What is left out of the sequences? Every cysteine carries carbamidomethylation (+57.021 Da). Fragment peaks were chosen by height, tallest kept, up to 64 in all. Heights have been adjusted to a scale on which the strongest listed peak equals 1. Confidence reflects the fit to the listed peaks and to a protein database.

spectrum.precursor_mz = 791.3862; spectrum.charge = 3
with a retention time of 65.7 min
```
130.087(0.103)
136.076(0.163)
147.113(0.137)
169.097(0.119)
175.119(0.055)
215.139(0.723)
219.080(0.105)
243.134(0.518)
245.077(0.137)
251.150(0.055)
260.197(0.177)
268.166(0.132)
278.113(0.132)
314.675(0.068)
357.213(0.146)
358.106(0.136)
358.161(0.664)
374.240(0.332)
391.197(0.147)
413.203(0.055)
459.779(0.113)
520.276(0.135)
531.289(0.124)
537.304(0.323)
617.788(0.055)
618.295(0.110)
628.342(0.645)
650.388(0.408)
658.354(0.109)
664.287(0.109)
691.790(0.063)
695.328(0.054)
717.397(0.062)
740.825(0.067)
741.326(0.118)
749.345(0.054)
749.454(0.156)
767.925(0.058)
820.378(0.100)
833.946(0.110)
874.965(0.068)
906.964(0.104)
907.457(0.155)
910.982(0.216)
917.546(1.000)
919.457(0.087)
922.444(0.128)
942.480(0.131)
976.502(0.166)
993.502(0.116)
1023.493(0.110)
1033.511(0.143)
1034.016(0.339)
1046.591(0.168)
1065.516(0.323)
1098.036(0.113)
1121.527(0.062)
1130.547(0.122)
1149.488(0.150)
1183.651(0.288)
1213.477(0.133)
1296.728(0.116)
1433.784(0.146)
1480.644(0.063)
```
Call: IEDMAM[Oxidation]MTHLHEPAVLYNLK (60%) / IEDMAMM[Oxidation]THLHEPAVLYNLK (40%)
Annotated peaks (top candidate):
y1-NH3+: 130.087
Imm-Y: 136.076
y1+: 147.113
internal PA: 169.097
a2+: 215.139
internal AM[Oxidation]: 219.080
b2+: 243.134
internal ED: 245.077
internal HL: 251.150
y2+: 260.197
internal PAV: 268.166
internal YN: 278.113
y3-NH3+: 357.213
b3+: 358.161
y3+: 374.240
internal LYN: 391.197
y4-NH3+: 520.276
y4+: 537.304
y5+: 650.388
internal PAVLYN: 658.354
y12++: 717.397
y6+: 749.454
y13++: 767.925
y15-CH4SO++: 874.965
y15++: 906.964
y15++ isotope: 907.457
y8+: 917.546
y16++: 942.480
y18-CH4SO++: 1033.511
y18-CH4SO++ isotope: 1034.016
y9+: 1046.591
y18++: 1065.516
y19-NH3++: 1121.527
y10+: 1183.651
y11+: 1296.728
y12+: 1433.784

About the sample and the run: Species: Mus musculus. Laser microdissection of type I and II soleus fiber sarcoplasm; formic acid lysis, reduction/alkylation, tryptic digestion; ~200 ng peptides on UltiMate 3000 nano LC coupled to Q Exactive, label-free DDA; Mascot search, spectral counting. Sample details: material: soleus muscle fiber sarcoplasm, laser-microdissected; extract: tryptic digest. Cleavage enzyme: trypsin. Data acquired on Q Exactive.